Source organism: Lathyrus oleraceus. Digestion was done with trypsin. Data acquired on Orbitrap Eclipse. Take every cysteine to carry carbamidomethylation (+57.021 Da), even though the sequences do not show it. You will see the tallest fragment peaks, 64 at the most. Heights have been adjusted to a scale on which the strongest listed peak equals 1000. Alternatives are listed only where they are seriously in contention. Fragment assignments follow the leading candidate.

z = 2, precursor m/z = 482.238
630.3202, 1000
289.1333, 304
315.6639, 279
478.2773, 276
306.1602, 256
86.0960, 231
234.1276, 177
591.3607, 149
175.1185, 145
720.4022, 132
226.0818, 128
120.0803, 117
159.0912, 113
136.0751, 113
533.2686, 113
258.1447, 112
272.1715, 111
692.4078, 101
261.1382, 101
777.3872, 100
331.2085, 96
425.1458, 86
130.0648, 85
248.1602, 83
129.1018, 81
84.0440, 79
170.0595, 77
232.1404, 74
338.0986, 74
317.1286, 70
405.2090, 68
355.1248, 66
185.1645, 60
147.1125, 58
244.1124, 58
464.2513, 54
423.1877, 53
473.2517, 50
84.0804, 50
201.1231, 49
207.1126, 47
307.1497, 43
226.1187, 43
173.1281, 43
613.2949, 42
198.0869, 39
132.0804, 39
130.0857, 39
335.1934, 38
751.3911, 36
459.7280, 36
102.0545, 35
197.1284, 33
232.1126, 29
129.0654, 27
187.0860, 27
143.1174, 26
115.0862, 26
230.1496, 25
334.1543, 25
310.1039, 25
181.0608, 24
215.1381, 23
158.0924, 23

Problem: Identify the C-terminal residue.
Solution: Arginine (R).

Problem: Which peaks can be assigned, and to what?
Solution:
630.3202	y5
315.6639	y5^2
306.1602	a2
175.1185	y1
120.0803	F immonium
159.0912	W immonium
533.2686	y4
777.3872	y6
84.0440	E-H2O immonium
405.2090	y3
307.1497	y5-NH3^2
613.2949	y5-NH3
102.0545	E immonium
334.1543	b2
158.0924	y1-NH3

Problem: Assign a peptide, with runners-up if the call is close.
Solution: WFPQTER (0.99)

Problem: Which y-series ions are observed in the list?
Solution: y1, y3, y4, y5 and y6.

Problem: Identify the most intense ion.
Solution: The signal at m/z 630.3202 corresponds to y5, namely the last 5 residues (PQTER), charge 1+.

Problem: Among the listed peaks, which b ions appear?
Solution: b2.

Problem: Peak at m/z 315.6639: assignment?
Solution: Assignment for m/z 315.6639: y5^2, i.e. the last 5 residues (PQTER), charge 2+.